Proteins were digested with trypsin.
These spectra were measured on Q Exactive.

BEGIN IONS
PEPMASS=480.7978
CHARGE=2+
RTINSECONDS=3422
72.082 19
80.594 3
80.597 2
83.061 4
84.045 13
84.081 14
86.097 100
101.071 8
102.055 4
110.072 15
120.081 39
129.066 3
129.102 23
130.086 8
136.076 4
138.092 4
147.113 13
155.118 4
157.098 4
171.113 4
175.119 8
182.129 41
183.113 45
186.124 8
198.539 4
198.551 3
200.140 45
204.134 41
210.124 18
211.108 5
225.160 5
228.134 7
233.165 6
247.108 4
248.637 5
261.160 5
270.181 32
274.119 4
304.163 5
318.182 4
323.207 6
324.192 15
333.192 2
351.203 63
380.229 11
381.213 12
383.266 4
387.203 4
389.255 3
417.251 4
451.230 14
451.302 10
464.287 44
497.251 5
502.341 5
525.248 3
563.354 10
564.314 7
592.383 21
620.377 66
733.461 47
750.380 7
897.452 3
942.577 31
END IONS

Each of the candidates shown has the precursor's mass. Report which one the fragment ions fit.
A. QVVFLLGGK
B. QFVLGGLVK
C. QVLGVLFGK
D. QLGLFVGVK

C. b and y ions matched in the spectrum: 5 for A, 1 for B, 8 for C and 1 for D.

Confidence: 0.99
Assignments: 86.097 = immonium L/I; 620.377 = y6; 351.203 = y3; 733.461 = y7; 200.140 = a2; 464.287 = y4; 204.134 = y2; 120.081 = immonium F; 270.181 = internal VLG; 129.102 = y1-H2O; 592.383 = b6-H2O; 72.082 = immonium V; 210.124 = b2-H2O; 324.192 = b3-NH3; 84.081 = immonium K-NH3; 147.113 = y1; 84.045 = immonium Q-NH3; 381.213 = b4-NH3; 380.229 = b4-H2O; 563.354 = y5; 101.071 = a1; 186.124 = y2-H2O; 130.086 = y1-NH3; 228.134 = b2; 323.207 = b3-H2O; 233.165 = internal LF-CO; 211.108 = b2-NH3; 261.160 = internal LF; 417.251 = internal GVLF; 171.113 = internal LG; 157.098 = internal GV; 318.182 = internal LFG; 383.266 = internal LGVL; 333.192 = y3-H2O
Probable co-eluting peptide: QYLHFGELFER [z=3] - 175.119 = y1; 304.163 = y2; 451.230 = y3; 564.314 = y4; 750.380 = y6; 897.452 = y7